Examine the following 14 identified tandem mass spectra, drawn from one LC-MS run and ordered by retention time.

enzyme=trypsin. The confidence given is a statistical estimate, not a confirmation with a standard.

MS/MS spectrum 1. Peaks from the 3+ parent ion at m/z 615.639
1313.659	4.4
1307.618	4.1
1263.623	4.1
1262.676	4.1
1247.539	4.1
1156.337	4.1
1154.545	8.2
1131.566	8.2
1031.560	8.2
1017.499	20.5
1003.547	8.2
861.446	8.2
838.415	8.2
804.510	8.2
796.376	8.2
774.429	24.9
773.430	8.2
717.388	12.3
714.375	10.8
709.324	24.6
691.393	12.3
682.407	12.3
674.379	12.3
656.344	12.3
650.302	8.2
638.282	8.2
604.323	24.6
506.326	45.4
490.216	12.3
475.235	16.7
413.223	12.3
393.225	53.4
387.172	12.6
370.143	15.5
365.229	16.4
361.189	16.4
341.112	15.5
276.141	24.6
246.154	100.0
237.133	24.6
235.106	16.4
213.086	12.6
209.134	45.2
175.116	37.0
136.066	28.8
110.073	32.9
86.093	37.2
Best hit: HVGVLQGSTQEAYANDR
Estimated confidence: confident
Backbone bonds with an ion: 8 of 16
Order taken from the database: H1-V2, G3-V4, Q6-G7, S8-E11, A14-D16
Ions assigned: 110.073 (imm H), 175.116 (y1), 209.134 (a2), 235.106 (AY internal), 237.133 (b2), 276.141 (b3-H2O), 365.229 (a4), 387.172 (y3-NH3), 393.225 (b4), 475.235 (y4), 506.326 (b5), 604.323 (b12^2), 638.282 (y5), 674.379 (b7-NH3), 691.393 (b7), 709.324 (y6), 796.376 (y15-NH3^2), 861.446 (b9-H2O), 1154.545 (y10)

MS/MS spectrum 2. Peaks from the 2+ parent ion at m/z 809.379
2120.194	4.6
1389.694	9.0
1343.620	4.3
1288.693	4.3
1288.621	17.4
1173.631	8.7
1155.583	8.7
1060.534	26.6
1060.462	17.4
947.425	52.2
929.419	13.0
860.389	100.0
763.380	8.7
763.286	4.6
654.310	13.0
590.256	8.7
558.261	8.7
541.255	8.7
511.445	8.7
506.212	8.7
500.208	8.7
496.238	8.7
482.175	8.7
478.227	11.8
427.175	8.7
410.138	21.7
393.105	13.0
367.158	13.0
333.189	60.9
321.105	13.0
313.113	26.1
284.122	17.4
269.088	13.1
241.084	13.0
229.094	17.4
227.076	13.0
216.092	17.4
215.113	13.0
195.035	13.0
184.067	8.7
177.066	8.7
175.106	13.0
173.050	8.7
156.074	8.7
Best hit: NNTDLLSPGEEDTGR
Estimated confidence: fairly confident
Backbone bonds with an ion: 7 of 14
Order taken from the database: P8-D12, T13-R15
Ions assigned: 215.113 (y2-NH3), 229.094 (b2), 313.113 (b3-NH3), 333.189 (y3), 427.175 (b4-H2O), 541.255 (b5-NH3), 558.261 (b5), 654.310 (b6-NH3), 860.389 (y8), 929.419 (y9-H2O), 947.425 (y9), 1060.462 (y10), 1155.583 (y11-H2O), 1173.631 (y11), 1288.621 (y12), 1389.694 (y13)

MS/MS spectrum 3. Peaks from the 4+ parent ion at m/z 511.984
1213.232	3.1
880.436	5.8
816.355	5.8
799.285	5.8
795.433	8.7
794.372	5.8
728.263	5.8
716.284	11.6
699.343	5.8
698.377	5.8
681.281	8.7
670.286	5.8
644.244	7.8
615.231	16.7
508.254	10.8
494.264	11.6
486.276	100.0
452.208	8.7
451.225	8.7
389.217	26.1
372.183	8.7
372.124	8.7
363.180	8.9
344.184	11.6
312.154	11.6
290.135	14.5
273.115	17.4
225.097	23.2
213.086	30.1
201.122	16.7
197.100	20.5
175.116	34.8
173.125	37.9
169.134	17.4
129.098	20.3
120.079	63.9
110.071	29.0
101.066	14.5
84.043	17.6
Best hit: TVSHM(ox)QDEAANFPDPVDR
Estimated confidence: fairly confident
Backbone bonds with an ion: 5 of 17
Order taken from the database: T1-V2, S3-D14
Ions assigned: 84.043 (imm E-H2O), 110.071 (imm H), 120.079 (imm F), 173.125 (a2), 175.116 (y1), 197.100 (SH-CO internal), 201.122 (b2), 213.086 (PD internal), 225.097 (SH internal), 273.115 (y2-NH3), 290.135 (y2), 312.154 (DPV internal), 372.183 (y3-NH3), 389.217 (y3), 486.276 (y4), 508.254 (b5-CH4SO)

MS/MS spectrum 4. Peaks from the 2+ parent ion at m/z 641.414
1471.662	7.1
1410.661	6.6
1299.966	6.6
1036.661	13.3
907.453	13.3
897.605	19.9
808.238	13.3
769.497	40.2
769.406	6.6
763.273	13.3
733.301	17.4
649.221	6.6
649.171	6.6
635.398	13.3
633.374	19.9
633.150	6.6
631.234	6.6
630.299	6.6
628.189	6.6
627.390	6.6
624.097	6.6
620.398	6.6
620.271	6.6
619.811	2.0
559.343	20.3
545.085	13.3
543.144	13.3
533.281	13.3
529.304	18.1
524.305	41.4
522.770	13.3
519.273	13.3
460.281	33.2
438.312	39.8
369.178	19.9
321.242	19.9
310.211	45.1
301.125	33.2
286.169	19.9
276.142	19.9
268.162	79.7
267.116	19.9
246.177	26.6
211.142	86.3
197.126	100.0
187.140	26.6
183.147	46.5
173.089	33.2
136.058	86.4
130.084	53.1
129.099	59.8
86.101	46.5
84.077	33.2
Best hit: LTAVKPIVVDVK
Estimated confidence: confident
Backbone bonds with an ion: 6 of 11
Order taken from the database: L1-A3, P6-I7, V9-D10, V11-K12
Ions assigned: 130.084 (y1-NH3), 187.140 (a2), 197.126 (b2-H2O), 246.177 (y2), 268.162 (b3-H2O), 286.169 (b3), 310.211 (PIV internal), 438.312 (VKPI internal), 460.281 (y4), 524.305 (PIVVD internal), 559.343 (y5), 769.497 (y7), 897.605 (y8), 1036.661 (b10)

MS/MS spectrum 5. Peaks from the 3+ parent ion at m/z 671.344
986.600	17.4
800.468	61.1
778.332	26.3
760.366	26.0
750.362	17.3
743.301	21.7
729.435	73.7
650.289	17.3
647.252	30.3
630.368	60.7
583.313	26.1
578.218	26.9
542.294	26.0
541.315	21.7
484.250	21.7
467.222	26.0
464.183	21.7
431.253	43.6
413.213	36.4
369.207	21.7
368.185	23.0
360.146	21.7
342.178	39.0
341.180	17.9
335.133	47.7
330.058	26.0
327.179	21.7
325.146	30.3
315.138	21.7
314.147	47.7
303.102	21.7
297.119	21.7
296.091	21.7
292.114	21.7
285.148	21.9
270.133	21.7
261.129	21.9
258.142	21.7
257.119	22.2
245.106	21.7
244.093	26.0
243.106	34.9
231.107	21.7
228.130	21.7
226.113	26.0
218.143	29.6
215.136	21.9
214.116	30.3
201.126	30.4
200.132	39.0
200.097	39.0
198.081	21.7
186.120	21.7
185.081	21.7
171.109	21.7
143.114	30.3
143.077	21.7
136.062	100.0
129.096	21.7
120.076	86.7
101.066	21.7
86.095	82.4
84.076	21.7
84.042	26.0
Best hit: NGYQDSLFTSVAVAQNVAK
Estimated confidence: confident
Backbone bonds with an ion: 9 of 18
Order taken from the database: N1-Y3, Q4-D5, S6-L7, F8-T9, S10-V11, A14-Q15, N16-V17, A18-K19
Ions assigned: 84.042 (imm Q-NH3), 86.095 (imm L/I), 101.066 (y2-NH3^2), 201.126 (y2-NH3), 218.143 (y2), 258.142 (SVA internal), 314.147 (AQN internal), 335.133 (b3), 342.178 (QNV internal), 413.213 (VAQN internal), 431.253 (y4), 464.183 (GYQD internal), 542.294 (y5-NH3), 578.218 (b5), 630.368 (y6), 647.252 (b6-H2O), 729.435 (y7), 778.332 (b7), 800.468 (y8), 986.600 (y10)

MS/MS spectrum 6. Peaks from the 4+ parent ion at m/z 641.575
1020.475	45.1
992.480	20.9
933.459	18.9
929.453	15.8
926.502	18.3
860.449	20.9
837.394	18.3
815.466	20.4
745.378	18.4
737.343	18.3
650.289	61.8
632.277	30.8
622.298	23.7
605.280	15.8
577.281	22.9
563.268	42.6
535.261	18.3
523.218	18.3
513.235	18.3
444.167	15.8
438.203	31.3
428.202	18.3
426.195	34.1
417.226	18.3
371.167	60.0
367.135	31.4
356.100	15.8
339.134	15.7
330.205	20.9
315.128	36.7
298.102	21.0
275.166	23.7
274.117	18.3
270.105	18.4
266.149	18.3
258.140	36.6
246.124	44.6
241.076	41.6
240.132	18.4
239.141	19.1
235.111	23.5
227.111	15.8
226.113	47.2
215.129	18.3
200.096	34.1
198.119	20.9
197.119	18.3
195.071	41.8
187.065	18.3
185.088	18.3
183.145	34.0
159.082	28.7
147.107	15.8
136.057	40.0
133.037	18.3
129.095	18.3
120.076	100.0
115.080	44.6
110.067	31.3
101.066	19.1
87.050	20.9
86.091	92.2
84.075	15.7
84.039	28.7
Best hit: SPVNDHPLC(cam)LFNPQEDAQILQK
Estimated confidence: fairly confident
Backbone bonds with an ion: 7 of 21
Order taken from the database: S1-P2, V3-D5, P7-L8, L10-E15, D16-L20, Q21-K22
Ions assigned: 185.088 (b2), 258.140 (y2-NH3), 266.149 (b3-H2O), 275.166 (y2), 513.235 (b5), 622.298 (a6), 632.277 (b6-H2O), 650.289 (b6), 737.343 (b13-H2O^2), 815.466 (y7), 860.449 (b8), 926.502 (y8-H2O), 992.480 (a9), 1020.475 (b9)

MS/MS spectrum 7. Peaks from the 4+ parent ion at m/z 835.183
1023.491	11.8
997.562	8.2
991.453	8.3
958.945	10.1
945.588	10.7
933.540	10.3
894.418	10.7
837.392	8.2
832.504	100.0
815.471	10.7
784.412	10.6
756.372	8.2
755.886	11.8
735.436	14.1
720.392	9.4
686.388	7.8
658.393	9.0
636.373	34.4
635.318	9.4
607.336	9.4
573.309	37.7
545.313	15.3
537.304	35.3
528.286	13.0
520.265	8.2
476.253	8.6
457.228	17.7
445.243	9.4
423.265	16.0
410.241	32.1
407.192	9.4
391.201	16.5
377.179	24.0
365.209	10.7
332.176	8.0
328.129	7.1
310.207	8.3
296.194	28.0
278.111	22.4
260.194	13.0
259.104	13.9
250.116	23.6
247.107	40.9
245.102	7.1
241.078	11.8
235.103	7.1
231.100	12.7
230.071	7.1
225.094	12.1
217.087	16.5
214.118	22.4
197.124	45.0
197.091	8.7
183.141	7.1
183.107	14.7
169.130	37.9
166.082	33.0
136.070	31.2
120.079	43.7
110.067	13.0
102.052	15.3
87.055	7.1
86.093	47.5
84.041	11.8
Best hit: VM(ox)VTSHLGRPTEGEYNEEFSLLPVVNYLK
Estimated confidence: confident
Backbone bonds with an ion: 15 of 28
Order taken from the database: V1-M2, V3-L7, G8-R9, P10-E14, F19-L21, L28-K29
Ions assigned: 87.055 (imm N), 120.079 (imm F), 247.107 (b2), 260.194 (y2), 296.194 (PVV internal), 310.207 (LPV internal), 377.179 (VNY internal), 391.201 (NYL internal), 410.241 (PVVN internal), 423.265 (y3), 476.253 (VVNY internal), 520.265 (y4-NH3), 537.304 (y4), 573.309 (PVVNY internal), 636.373 (y5), 686.388 (PVVNYL internal), 735.436 (y6), 755.886 (b14^2), 784.412 (b7), 815.471 (y7-NH3), 832.504 (y7), 837.392 (b15^2), 894.418 (b16^2), 933.540 (b9-CH4SO), 945.588 (y8), 958.945 (b17^2), 997.562 (b9), 1023.491 (b18^2)

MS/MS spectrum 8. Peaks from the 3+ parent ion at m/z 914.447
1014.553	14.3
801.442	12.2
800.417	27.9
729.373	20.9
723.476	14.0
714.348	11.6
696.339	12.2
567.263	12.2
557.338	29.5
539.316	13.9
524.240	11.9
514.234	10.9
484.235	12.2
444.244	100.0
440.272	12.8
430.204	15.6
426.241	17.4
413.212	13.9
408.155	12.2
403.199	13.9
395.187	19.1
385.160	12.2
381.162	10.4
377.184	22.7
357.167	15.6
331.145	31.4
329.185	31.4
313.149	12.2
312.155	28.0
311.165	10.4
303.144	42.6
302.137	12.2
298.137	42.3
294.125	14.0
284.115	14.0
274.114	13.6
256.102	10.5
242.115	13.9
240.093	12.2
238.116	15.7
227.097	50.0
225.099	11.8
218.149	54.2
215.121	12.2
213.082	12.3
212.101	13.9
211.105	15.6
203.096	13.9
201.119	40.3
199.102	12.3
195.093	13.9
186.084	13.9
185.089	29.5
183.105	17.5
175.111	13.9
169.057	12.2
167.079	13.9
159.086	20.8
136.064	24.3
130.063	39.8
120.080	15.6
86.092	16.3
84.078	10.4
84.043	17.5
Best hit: EVTTAETYSWTQGSWTLAGDLPEAK
Estimated confidence: fairly confident
Backbone bonds with an ion: 6 of 24
Order taken from the database: E1-W15, T16-L17, G19-D20, P22-E23, A24-K25
Ions assigned: 84.043 (imm E-H2O), 84.078 (imm K-NH3), 201.119 (a2), 211.105 (b2-H2O), 218.149 (y2), 298.137 (PEA internal), 302.137 (TAE internal), 312.155 (b3-H2O), 329.185 (y3-H2O), 331.145 (GSW internal), 413.212 (b4-H2O), 426.241 (y4-H2O), 444.244 (y4), 484.235 (b5-H2O), 539.316 (y5-H2O), 557.338 (y5), 714.348 (b7-H2O), 729.373 (y7), 800.417 (y8), 1014.553 (y10)

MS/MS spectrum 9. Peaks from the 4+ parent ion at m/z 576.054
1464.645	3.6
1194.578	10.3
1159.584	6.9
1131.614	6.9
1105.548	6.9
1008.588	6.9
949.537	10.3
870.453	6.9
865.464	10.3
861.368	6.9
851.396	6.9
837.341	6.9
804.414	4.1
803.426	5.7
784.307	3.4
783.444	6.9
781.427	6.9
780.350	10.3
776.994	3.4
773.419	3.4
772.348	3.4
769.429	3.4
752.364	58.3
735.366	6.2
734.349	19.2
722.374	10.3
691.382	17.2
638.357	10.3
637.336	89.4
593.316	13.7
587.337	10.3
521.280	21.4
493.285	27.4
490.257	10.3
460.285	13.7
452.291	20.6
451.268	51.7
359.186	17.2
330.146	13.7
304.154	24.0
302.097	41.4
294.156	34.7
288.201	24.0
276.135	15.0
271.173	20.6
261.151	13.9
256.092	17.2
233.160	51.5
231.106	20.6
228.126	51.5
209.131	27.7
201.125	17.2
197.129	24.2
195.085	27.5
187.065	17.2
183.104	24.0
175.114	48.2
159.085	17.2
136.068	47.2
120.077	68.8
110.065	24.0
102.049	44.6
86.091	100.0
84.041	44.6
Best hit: AGVFILNVGHVAEEIDGEYLR
Estimated confidence: fairly confident
Backbone bonds with an ion: 9 of 20
Order taken from the database: A1-V3, F4-H10, A12-E14, G17-E18
Ions assigned: 175.114 (y1), 228.126 (b3), 271.173 (y2-NH3), 288.201 (y2), 294.156 (VGH internal), 302.097 (DGE internal), 451.268 (y3), 637.336 (y5), 734.349 (y6-H2O), 735.366 (y13-H2O^2), 752.364 (y6), 865.464 (y7), 1008.588 (b10), 1105.548 (y9-H2O), 1194.578 (y10)

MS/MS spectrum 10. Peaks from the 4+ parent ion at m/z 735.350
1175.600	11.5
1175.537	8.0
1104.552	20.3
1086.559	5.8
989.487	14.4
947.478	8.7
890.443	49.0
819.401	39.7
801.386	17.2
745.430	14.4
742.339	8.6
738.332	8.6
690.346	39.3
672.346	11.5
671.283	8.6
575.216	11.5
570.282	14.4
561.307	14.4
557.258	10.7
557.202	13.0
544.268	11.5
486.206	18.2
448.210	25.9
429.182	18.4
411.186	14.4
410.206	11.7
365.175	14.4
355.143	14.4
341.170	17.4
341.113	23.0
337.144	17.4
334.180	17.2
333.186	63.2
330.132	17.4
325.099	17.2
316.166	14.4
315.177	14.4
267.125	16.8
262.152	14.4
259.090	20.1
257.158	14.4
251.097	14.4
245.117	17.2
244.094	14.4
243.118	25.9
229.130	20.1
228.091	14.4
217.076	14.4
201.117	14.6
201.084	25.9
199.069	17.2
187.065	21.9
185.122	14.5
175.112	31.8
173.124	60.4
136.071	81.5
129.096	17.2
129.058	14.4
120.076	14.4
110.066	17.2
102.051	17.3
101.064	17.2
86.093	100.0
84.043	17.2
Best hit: SLYSASEENDAQIAGNLADVAEELDASR
Estimated confidence: fairly confident
Backbone bonds with an ion: 13 of 27
Order taken from the database: S1-L2, Y3-E7, E8-L17
Ions assigned: 84.043 (imm E-H2O), 173.124 (a2), 175.112 (y1), 201.117 (b2), 245.117 (y2-NH3), 262.152 (y2), 315.177 (y3-H2O), 316.166 (y3-NH3), 330.132 (AEE internal), 333.186 (y3), 410.206 (y7^2), 448.210 (y4), 544.268 (y5-NH3), 561.307 (y5), 672.346 (y6-H2O), 690.346 (y6), 738.332 (b7), 801.386 (y7-H2O), 819.401 (y7), 890.443 (y8), 989.487 (y9), 1104.552 (y10), 1175.537 (y11)

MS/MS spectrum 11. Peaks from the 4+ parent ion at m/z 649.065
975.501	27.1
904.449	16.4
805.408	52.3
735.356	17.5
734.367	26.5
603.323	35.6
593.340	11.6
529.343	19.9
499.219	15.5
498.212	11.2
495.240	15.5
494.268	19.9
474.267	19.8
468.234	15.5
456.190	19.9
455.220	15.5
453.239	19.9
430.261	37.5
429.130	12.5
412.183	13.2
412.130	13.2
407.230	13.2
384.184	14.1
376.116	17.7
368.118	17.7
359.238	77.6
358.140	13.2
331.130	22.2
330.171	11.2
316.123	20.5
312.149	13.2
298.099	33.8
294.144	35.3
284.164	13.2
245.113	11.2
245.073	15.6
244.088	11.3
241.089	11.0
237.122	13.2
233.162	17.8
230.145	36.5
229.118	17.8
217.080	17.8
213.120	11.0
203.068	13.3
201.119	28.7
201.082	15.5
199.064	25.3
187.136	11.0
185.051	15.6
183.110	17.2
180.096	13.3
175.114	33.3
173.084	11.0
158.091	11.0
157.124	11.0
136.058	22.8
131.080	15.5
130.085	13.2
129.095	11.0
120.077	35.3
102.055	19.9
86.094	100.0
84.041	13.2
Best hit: ASGGNSILSELSNEC(cam)VAVAMEDALR
Estimated confidence: fairly confident
Backbone bonds with an ion: 8 of 24
Order taken from the database: A1-V16, A23-L24
Ions assigned: 86.094 (imm L/I), 102.055 (imm E), 131.080 (a2), 158.091 (y1-NH3), 175.114 (y1), 229.118 (y4-NH3^2), 316.123 (SGGN internal), 330.171 (LSE internal), 331.130 (SNE internal), 359.238 (y3), 376.116 (MED internal), 456.190 (b6-H2O), 474.267 (y4), 603.323 (y5), 734.367 (y6), 805.408 (y7), 904.449 (y8), 975.501 (y9)

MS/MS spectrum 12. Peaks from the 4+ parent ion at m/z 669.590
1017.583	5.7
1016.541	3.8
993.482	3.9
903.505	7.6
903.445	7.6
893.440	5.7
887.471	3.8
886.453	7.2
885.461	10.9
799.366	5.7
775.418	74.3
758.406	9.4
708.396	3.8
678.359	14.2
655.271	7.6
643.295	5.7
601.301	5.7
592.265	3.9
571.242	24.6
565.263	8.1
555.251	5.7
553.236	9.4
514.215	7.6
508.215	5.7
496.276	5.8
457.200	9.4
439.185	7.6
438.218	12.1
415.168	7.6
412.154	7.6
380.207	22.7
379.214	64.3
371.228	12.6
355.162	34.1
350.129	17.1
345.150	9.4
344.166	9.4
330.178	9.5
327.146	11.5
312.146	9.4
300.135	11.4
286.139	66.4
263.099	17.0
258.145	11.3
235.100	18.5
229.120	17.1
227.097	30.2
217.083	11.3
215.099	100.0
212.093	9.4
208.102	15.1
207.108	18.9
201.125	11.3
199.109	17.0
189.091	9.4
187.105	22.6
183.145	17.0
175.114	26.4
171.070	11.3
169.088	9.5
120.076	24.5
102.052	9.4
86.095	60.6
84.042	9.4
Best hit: VDALPEQTDVESFDLLQPLADGFR
Estimated confidence: fairly confident
Backbone bonds with an ion: 10 of 23
Order taken from the database: V1-D2, L4-P5, E6-L15, A20-D21, G22-F23
Ions assigned: 84.042 (imm E-H2O), 86.095 (imm L/I), 102.052 (imm E), 175.114 (y1), 187.105 (a2), 199.109 (PE-CO internal), 201.125 (VE-CO internal), 215.099 (b2), 217.083 (TD internal), 227.097 (PE internal), 229.120 (VE internal), 258.145 (a3), 263.099 (FD internal), 286.139 (b3), 350.129 (SFD internal), 355.162 (PEQ internal), 379.214 (y3), 496.276 (b5), 565.263 (y5), 601.301 (PLADGF internal), 678.359 (y6), 758.406 (y7-NH3), 775.418 (y7), 885.461 (y8-H2O), 886.453 (y8-NH3), 887.471 (y8-NH3 isotope), 903.445 (y8), 1016.541 (y9)

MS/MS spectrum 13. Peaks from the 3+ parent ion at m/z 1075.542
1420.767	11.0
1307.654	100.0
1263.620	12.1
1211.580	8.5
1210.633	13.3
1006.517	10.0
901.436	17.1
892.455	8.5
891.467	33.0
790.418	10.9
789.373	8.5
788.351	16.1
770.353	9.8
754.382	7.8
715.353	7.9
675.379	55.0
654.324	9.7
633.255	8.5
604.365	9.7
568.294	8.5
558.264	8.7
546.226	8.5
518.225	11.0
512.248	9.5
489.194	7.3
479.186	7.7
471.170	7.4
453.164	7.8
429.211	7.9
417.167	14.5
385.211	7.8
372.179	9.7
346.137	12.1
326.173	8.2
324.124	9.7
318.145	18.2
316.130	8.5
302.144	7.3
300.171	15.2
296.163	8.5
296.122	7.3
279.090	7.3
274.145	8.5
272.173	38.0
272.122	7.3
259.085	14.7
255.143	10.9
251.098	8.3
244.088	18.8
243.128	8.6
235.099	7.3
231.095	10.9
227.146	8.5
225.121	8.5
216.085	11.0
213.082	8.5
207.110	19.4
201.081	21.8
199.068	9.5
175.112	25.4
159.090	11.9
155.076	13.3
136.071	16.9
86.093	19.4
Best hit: WIETEEIIAEAYDQIIPGFDTDATNTLR
Estimated confidence: fairly confident
Backbone bonds with an ion: 11 of 27
Order taken from the database: W1-I2, T4-E6, I8-I15, P17-F19, T24-R28
Ions assigned: 86.093 (imm L/I), 159.090 (imm W), 272.173 (a2), 300.171 (b2), 372.179 (EEI internal), 385.211 (IAEA internal), 429.211 (b3), 479.186 (EAYD internal), 489.194 (ETEE internal), 512.248 (b4-H2O), 518.225 (PGFDT internal), 568.294 (y10-H2O^2), 604.365 (y5), 633.255 (PGFDTD internal), 654.324 (y12^2), 675.379 (y6), 770.353 (b6-H2O), 788.351 (b6), 790.418 (y7), 891.467 (y8), 901.436 (b7), 1006.517 (y9), 1210.633 (y22-NH3^2), 1307.654 (y12), 1420.767 (y13)

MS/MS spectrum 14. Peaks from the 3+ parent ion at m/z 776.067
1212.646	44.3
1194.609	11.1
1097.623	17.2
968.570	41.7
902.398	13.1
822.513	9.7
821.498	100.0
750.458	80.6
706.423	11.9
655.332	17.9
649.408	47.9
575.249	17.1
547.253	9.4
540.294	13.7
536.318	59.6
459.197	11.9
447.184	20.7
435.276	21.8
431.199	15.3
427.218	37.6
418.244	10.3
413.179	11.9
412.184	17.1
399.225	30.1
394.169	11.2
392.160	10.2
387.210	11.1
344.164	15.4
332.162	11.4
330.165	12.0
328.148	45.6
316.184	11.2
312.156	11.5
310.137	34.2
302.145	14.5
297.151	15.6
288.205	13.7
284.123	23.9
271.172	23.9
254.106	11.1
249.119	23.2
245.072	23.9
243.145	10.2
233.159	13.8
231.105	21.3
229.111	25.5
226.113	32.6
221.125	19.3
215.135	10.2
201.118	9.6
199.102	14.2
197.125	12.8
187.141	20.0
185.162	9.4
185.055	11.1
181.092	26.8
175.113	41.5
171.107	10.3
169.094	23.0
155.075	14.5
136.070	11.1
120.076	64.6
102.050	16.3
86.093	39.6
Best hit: DAGPAYPTEVIDEFATITFIR
Estimated confidence: confident
Backbone bonds with an ion: 12 of 20
Order taken from the database: D1-A5, P7-E9, V10-I11, I20-R21
Ions assigned: 271.172 (y2-NH3), 288.205 (y2), 310.137 (PTE-H2O internal), 312.156 (TEV-H2O internal), 316.184 (TIT internal), 328.148 (PTE internal), 330.165 (TEV internal), 332.162 (PAY internal), 394.169 (b5-H2O), 412.184 (b5), 418.244 (y3-NH3), 427.218 (PTEV internal), 435.276 (y3), 536.318 (y4), 540.294 (y9-H2O^2), 547.253 (a6), 575.249 (b6), 649.408 (y5), 655.332 (PTEVID internal), 750.458 (y6), 821.498 (y7), 822.513 (y7 isotope), 902.398 (b9), 968.570 (y8), 1097.623 (y9), 1194.609 (y10-H2O), 1212.646 (y10)